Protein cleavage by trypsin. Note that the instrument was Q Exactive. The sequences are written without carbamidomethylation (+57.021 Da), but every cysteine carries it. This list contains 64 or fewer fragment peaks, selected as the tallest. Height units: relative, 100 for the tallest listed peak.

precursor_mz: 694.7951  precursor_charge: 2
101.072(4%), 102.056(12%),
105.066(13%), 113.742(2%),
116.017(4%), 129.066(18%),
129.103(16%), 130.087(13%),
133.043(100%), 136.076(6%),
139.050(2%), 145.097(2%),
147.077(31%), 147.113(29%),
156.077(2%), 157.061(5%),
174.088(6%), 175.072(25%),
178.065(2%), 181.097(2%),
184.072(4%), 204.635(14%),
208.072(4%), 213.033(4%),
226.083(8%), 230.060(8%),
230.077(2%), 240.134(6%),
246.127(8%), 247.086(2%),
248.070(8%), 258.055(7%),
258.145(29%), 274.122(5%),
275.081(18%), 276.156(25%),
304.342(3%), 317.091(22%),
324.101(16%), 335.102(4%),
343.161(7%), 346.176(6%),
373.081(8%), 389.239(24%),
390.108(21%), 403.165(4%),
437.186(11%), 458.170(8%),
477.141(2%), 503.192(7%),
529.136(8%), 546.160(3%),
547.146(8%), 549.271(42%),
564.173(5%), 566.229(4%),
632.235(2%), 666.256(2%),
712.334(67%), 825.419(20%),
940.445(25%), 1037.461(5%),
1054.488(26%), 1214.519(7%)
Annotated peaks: [(147.11, "y1"), (276.16, "y2"), (389.24, "y3"), (549.27, "y4"), (712.33, "y5"), (825.42, "y6"), (940.45, "y7"), (1054.49, "y8"), (1214.52, "y9"), (175.07, "b2"), (335.10, "b3"), (564.17, "b5"), (129.10, "y1-H2O"), (130.09, "y1-NH3"), (258.15, "y2-H2O"), (1037.46, "y8-NH3"), (157.06, "b2-H2O"), (317.09, "b3-H2O"), (546.16, "b5-H2O"), (547.15, "b5-NH3"), (147.08, "a2"), (230.06, "int SC-H2O"), (230.08, "int ND"), (246.13, "int CI-CO"), (247.09, "int CN-CO"), (248.07, "int SC"), (274.12, "int CI"), (275.08, "int CN"), (324.10, "int YC"), (343.16, "int NDI"), (390.11, "int CND"), (403.17, "int CIE"), (437.19, "int IYC"), (477.14, "int SCND"), (503.19, "int CNDI"), (566.23, "int YCIE"), (102.06, "imm(E)"), (133.04, "imm(C(cam))"), (136.08, "imm(Y)")]
Candidate sequences: {"SSCNDIYCIEK": "99%"}
Mods: only the fixed ones
Chemical formula: C56H89N15O22S2
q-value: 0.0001
Precursor neutral mass: 1387.576 Da
Order taken from the database: none